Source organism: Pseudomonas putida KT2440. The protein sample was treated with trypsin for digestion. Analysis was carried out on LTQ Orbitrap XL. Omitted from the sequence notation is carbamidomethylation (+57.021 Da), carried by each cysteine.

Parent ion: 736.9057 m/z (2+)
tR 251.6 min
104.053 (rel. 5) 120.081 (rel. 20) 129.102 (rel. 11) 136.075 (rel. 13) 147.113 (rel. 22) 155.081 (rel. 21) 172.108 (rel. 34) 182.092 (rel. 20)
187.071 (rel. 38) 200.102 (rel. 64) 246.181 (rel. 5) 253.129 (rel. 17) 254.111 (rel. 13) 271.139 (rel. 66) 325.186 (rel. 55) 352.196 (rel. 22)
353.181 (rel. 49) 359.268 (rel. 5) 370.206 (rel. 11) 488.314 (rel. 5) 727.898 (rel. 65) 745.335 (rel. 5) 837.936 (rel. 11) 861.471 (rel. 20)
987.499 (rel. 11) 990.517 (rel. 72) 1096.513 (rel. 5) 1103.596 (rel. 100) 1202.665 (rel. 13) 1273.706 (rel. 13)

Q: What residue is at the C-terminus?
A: Lysine, symbol K.

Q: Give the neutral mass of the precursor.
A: M = (m/z − 1.00728) × 2 = 1471.797 Da.

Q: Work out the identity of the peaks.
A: 1103.596 y9, 990.517 y8, 271.139 b3, 727.898 precursor-H2O^2, 200.102 b2, 353.181 b4-NH3, 172.108 a2, 147.113 y1, 352.196 b4-H2O, 861.471 y7, 182.092 b2-H2O, 253.129 b3-H2O, 1202.665 y10, 1273.706 y11, 254.111 b3-NH3, 370.206 b4, 129.102 y1-H2O, 246.181 y2, 104.053 imm. M, 359.268 y3, 488.314 y4

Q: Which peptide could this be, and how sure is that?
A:
1. QAAVIEEMLELVK | 0.99

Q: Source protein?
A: ABC transporter, ATP-binding protein (PP_1078, Q88NX5), residues 113 to 125.